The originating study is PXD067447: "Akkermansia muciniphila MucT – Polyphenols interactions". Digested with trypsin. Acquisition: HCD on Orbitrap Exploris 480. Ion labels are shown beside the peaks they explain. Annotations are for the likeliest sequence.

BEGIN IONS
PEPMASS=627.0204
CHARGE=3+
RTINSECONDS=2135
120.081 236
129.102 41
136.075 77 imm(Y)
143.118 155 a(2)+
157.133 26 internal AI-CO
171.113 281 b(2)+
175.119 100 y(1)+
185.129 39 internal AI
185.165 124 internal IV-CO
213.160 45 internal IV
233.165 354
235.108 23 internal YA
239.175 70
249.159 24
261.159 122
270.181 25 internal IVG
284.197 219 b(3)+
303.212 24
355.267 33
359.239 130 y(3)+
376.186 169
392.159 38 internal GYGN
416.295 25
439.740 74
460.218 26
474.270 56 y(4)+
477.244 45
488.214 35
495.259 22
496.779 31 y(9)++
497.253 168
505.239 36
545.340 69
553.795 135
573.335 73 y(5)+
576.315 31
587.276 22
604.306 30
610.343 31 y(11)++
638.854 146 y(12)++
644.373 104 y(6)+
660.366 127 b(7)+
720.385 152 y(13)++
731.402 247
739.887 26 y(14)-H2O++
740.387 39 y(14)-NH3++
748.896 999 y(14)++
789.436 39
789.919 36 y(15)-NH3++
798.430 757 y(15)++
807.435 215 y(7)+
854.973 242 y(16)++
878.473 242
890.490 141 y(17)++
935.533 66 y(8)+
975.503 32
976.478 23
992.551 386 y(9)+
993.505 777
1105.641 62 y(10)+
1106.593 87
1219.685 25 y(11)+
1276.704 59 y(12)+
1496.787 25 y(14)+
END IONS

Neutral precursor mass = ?
1878.039 Da [(m/z − 1.00728) × 3].

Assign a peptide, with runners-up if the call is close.
* VAIVGYGNIGKYAVDALR [confident]